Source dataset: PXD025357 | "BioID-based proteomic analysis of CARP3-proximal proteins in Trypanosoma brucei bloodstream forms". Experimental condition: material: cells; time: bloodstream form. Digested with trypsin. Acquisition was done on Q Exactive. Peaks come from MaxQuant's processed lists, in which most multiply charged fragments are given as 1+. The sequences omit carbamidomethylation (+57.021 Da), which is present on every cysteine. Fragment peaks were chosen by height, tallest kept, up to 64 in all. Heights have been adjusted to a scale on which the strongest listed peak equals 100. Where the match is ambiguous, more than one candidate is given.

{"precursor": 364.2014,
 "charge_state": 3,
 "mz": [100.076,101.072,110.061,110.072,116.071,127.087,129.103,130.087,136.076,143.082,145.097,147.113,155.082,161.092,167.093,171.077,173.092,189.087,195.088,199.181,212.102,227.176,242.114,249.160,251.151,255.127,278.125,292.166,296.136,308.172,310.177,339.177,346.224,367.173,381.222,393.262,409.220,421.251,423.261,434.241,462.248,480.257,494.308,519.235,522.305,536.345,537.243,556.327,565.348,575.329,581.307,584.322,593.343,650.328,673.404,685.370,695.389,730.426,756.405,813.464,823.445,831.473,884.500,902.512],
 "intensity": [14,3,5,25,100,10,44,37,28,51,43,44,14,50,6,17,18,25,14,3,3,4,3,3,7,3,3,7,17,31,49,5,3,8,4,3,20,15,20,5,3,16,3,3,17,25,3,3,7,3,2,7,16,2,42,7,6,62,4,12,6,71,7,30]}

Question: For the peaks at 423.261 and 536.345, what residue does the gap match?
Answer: The gap comes to 113.084. The residue that fits is leucine or isoleucine (L/I), residue mass 113.084.

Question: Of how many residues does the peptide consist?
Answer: 10 residues in total.

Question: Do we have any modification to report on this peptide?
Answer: No modification to report.

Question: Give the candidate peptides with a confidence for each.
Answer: STATGHLIYK
Probability correct: 99%

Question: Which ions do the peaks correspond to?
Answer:
110.072	immonium H
129.103	y_1-H2O
130.087	y_1-NH3
136.076	immonium Y
145.097	int(TA-CO)
147.113	y_1
155.082	int(TA-H2O)
161.092	a_2
167.093	int(GH-CO)
171.077	b_2-H2O
173.092	int(TA)
189.087	b_2
195.088	int(GH)
199.181	int(LI-CO)
227.176	int(LI)
242.114	b_3-H2O
251.151	int(HL)
278.125	int(TGH-H2O)
292.166	y_2-H2O
296.136	int(TGH)
308.172	int(GHL)
310.177	y_2
367.173	int(ATGH)
409.220	int(TGHL)
423.261	y_3
536.345	y_4
537.243	b_6-H2O
650.328	b_7-H2O
673.404	y_5
730.426	y_6
813.464	y_7-H2O
831.473	y_7
884.500	y_8-H2O
902.512	y_8

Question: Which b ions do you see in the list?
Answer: b2.